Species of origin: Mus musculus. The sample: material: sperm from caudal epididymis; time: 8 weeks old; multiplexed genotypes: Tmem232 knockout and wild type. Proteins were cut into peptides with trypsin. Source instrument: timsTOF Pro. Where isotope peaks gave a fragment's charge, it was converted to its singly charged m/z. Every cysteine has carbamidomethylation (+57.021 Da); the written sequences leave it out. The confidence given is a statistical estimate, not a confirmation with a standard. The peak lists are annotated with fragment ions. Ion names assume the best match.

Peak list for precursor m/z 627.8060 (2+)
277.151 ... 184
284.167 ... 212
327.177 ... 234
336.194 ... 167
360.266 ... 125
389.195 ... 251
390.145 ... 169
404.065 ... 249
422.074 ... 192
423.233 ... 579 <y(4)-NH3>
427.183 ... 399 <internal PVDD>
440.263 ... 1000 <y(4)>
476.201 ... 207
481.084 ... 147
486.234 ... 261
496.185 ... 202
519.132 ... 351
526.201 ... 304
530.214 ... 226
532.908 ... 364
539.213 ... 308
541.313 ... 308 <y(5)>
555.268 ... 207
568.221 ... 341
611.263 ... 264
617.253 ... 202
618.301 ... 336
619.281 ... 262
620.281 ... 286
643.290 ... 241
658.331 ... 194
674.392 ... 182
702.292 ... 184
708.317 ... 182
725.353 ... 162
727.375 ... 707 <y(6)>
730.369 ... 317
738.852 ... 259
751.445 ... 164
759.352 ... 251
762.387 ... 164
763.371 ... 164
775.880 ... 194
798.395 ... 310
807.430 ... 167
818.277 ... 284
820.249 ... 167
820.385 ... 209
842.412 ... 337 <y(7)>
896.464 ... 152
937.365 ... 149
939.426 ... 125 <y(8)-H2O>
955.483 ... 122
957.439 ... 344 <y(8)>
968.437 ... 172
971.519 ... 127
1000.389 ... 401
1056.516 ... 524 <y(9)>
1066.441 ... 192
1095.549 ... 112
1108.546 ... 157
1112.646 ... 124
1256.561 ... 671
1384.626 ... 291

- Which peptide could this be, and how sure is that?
  TPVDDWTPPAR [99%]

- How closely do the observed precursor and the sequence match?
  The calculated m/z comes out at 627.8093, for an error of -5.3 ppm.

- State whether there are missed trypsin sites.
  It has none.

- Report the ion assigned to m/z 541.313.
  m/z 541.313, ion y(5), the last 5 residues (TPPAR), charge 1+.

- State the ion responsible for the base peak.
  The ion y(4) gives the peak at m/z 440.263; it corresponds to the last 4 residues (PPAR), charge 1+.